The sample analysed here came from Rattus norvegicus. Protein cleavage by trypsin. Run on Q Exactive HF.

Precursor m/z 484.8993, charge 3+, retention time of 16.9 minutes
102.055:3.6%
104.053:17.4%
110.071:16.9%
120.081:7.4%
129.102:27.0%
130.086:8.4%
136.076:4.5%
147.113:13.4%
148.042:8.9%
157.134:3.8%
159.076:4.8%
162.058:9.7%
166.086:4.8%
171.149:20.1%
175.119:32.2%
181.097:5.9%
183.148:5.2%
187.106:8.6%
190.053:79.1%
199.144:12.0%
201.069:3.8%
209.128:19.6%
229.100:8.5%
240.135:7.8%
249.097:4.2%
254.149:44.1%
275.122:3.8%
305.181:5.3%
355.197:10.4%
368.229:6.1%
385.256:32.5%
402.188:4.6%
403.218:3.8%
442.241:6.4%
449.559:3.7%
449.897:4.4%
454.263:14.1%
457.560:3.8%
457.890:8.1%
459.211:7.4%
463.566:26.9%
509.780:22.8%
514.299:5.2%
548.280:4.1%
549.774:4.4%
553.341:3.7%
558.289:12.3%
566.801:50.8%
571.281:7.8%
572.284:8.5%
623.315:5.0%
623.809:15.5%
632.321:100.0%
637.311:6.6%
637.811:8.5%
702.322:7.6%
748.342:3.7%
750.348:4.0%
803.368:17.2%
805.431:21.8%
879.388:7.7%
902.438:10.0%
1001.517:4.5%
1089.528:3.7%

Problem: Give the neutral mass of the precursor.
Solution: By the relation M = (m/z − 1.00728) × 3, M is 1451.676 Da.

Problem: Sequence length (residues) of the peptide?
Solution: 12 residues.

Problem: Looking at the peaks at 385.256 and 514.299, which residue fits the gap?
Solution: A gap of 129.043 fits glutamate (E), residue mass 129.043.

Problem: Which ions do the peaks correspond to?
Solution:
m/z 175.119: y1+
m/z 385.256: y3+
m/z 514.299: y4+
m/z 805.431: y7+
m/z 403.218: y7++
m/z 509.780: y9++
m/z 566.801: y10++
m/z 632.321: y11++
m/z 190.053: b1+
m/z 368.229: y3-NH3+
m/z 1001.517: y9-NH3+
m/z 558.289: y10-NH3++
m/z 623.315: y11-H2O++
m/z 623.809: y11-NH3++
m/z 162.058: a1+
m/z 463.566: parent-CH4SO+++
m/z 459.211: internal-MNGR
m/z 102.055: immonium E
m/z 104.053: immonium M
m/z 110.071: immonium H

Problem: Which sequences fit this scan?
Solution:
1. [Acetyl]-M[Oxidation]MNGRPGHEPLR (99%)

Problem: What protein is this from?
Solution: NADH dehydrogenase [ubiquinone] 1 subunit C2 (Ndufc2, A6I691), residues 1 to 12.

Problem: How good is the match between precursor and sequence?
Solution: Taking 484.8993 as the calculated m/z, the error equals -0.1 ppm.

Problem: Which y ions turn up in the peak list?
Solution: y1, y3, y4, y7, y9, y10 and y11.